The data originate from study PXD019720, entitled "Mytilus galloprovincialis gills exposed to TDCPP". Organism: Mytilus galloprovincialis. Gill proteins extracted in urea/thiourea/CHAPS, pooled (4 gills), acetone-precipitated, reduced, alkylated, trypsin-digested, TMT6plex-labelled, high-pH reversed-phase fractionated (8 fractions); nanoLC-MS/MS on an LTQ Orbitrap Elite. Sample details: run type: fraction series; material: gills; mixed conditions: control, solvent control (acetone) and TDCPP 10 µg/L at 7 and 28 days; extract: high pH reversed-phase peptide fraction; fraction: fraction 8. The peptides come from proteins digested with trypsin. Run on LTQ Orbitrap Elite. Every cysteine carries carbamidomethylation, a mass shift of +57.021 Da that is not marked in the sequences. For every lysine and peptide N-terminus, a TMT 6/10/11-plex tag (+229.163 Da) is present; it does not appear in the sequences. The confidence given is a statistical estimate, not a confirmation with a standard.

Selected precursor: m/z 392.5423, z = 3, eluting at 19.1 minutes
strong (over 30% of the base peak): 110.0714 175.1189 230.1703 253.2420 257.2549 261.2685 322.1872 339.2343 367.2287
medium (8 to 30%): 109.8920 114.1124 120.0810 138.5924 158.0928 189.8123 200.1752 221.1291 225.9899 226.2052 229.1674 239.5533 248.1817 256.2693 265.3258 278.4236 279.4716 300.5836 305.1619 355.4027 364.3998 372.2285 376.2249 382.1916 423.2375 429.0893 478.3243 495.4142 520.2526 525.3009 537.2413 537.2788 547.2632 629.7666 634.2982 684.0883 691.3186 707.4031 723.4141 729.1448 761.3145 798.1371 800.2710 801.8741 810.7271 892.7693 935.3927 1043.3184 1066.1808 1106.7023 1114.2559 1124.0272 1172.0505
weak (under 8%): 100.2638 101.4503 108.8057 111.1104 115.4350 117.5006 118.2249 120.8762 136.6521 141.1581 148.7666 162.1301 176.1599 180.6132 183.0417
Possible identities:
1. HTGNNTFR, 99%
PTMs: only the fixed ones | Precursor error: +0.4 ppm | Share of listed intensity explained: 40% | Cleavages seen: 6 of 7 | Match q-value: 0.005 | Taxon: Mytilus galloprovincialis
Ions assigned:
- 175.1189: y1+
- 322.1872: y2+
- 423.2375: y3+
- 537.2788: y4+
- 367.2287: b1+
- 525.3009: b3+
- 158.0928: y1-NH3+
- 305.1619: y2-NH3+
- 520.2526: y4-NH3+
- 634.2982: y5-NH3+
- 691.3186: y6-NH3+
- 339.2343: a1+
- 110.0714: imm. H
- 120.0810: imm. F
- 230.1703: tag ion